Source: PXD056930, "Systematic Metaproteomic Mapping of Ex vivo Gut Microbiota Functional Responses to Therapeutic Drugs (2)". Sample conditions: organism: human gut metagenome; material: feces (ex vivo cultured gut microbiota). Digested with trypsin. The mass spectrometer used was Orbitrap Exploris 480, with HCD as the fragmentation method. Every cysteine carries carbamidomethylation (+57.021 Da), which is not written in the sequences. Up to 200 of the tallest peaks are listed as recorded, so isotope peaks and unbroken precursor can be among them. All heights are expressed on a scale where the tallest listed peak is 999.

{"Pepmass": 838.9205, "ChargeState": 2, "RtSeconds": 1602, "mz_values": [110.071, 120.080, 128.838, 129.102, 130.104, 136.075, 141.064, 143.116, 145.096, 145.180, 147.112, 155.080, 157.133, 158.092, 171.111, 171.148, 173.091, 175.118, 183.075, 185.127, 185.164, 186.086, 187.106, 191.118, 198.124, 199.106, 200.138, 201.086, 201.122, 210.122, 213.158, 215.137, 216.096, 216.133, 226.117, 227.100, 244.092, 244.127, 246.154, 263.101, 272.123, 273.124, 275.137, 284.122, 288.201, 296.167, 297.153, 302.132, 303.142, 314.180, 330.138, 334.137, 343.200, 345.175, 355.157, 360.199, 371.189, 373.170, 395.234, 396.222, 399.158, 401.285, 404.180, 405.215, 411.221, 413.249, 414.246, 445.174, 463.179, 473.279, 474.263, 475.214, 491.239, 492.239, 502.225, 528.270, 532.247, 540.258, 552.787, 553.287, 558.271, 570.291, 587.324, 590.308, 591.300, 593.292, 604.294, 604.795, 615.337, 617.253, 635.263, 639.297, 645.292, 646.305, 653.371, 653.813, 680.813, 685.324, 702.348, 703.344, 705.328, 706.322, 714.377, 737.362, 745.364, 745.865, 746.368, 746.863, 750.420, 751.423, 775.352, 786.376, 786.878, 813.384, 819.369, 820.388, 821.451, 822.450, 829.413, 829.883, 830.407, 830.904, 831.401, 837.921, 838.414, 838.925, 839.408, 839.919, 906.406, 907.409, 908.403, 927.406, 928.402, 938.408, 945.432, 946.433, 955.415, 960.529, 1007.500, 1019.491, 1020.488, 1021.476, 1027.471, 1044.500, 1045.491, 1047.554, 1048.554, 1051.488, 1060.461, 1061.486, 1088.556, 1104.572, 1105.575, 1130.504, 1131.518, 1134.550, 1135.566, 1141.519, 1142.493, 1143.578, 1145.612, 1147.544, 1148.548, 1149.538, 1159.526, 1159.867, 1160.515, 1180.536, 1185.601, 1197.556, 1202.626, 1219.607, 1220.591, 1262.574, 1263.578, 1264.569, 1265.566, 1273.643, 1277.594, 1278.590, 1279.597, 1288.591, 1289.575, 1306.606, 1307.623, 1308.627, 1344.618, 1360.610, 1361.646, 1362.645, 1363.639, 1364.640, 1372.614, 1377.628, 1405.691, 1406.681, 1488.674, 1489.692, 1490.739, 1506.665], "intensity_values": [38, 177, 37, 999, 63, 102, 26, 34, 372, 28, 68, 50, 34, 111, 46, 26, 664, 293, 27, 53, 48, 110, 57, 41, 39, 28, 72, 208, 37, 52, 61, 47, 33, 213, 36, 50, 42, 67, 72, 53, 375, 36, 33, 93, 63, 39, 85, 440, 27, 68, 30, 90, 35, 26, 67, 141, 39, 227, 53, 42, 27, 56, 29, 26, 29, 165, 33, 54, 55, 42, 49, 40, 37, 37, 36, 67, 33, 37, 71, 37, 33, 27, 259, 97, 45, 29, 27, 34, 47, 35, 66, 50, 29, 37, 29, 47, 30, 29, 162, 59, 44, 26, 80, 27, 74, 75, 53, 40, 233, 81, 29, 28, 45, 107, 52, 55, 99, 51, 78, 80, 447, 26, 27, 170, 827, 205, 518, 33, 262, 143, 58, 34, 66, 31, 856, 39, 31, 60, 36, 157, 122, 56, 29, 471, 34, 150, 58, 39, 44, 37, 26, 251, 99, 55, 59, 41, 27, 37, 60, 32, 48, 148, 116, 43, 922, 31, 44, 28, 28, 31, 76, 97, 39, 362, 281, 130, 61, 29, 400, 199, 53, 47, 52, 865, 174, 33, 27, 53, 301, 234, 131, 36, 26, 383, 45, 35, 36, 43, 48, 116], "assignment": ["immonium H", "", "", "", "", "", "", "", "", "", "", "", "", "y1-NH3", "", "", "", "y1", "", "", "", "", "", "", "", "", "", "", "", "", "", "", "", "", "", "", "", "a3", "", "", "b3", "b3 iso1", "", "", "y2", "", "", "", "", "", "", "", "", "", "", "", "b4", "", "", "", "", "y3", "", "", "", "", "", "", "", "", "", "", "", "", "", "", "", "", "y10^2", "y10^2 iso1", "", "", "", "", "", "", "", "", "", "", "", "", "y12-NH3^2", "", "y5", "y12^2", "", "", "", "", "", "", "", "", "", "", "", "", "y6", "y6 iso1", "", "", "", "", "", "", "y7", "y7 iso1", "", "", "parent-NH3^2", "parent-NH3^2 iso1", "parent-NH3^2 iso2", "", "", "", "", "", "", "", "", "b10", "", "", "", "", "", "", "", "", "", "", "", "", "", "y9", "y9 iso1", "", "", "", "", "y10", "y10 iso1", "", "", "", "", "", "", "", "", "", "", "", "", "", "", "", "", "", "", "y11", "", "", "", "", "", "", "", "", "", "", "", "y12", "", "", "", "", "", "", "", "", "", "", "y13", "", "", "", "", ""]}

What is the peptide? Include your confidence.
GDVVSDGPEAPHDILR [secure]
Further peaks fit a co-eluting peptide: TAEAFDVDQDNINAR, 2+, precursor 839.89. Ions: 173.091 is b2; 246.154 is y2; 302.132 is b3; 360.199 is y3; 373.170 is b4; 473.279 is y4; 587.324 is y5; 635.263 is b6; 702.348 is y6; 945.432 is y8; 1044.500 is y9; 1159.526 is y10; 1377.628 is y12; 1506.665 is y13